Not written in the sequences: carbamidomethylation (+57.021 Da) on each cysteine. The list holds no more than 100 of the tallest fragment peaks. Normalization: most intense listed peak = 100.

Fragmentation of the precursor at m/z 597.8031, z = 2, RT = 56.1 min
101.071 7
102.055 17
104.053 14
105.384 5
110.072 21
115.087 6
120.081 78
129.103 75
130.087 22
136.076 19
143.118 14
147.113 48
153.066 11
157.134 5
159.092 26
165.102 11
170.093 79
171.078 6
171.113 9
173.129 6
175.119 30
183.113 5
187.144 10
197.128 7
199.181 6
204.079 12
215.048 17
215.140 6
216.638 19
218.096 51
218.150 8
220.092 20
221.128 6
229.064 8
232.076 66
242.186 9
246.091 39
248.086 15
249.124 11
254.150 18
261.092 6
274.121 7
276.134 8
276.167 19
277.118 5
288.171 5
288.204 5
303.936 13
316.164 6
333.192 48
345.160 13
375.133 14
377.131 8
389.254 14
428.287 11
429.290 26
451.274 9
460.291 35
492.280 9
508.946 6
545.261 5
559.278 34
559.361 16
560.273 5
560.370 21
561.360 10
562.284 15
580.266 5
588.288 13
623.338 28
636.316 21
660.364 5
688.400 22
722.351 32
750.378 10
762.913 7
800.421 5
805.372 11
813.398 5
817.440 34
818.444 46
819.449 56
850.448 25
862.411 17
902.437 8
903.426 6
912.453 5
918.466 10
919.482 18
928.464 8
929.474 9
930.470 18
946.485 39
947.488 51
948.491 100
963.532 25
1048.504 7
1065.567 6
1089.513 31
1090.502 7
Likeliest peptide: ACIKYPEWK (very strong)
Modified residues: only the fixed ones
Chemical formula: C56H83N13O14S
Calculated monoisotopic mass: 1193.5903 Da
Error: +1.1 ppm
Intensity explained: 25%
Bonds covered: 7 of 8
Protein: START domain-containing protein 10 (Stard10, Q9JMD3)
Stretches of unproven order: P6-E7
Fragment matches:
* 129.10 = y1-H2O
* 232.08 = b2
* 147.11 = y1
* 333.19 = y2
* 722.35 = y5
* 159.09 = W immonium
* 850.45 = y6
* 963.53 = y7
* 130.09 = y1-NH3
* 636.32 = b5
* 136.08 = Y immonium
* 862.41 = b7
* 102.06 = E immonium
* 562.28 = y8^2
* 345.16 = b3
* 204.08 = a2
* 316.16 = y2-NH3

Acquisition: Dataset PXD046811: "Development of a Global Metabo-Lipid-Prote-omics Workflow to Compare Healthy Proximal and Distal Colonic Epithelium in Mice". Sample organism: Mus musculus. Recorded for this sample: genotype: wild type; health: healthy. Cleaved with trypsin. Note that the data were acquired on Q Exactive HF-X with HCD fragmentation.